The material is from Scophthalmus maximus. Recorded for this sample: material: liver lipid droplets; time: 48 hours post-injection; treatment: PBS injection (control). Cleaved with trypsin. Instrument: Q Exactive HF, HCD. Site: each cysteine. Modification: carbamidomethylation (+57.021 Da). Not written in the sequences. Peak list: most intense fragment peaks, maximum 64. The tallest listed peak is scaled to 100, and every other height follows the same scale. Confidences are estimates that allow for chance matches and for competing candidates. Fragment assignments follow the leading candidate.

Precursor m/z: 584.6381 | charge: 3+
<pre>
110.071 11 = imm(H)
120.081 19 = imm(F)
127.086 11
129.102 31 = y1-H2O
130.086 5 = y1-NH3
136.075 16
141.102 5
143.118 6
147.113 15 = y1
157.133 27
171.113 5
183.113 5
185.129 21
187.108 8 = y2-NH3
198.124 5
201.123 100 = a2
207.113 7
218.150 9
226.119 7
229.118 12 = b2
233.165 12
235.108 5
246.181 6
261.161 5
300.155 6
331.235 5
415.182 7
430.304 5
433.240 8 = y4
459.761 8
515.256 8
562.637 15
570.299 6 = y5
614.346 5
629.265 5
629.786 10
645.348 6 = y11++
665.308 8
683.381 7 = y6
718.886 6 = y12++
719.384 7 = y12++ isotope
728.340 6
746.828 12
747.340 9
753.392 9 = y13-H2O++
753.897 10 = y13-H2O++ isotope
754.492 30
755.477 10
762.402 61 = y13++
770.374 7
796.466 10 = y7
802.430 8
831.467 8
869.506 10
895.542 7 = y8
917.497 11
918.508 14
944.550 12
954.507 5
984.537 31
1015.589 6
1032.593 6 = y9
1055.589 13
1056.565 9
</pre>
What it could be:
- DISFEQHVLLHTQGK - almost certain
Modifications: none
Elemental formula: C78H122N22O24
Precursor mass error: -4.4 ppm
Share of listed intensity explained: 44%
Bond coverage: 10 of 14
Neutral mass: 1750.892 Da
Stretches of unproven order: D1-I2, E5-Q6, T12-G14
Probable co-eluting peptide: LADDPNIVIAK (2+, m/z 584.83): b2 185.129, y2 218.150, b3 300.155, y3 331.235, b4 415.182, y4 430.304, y8 869.506, y9 984.537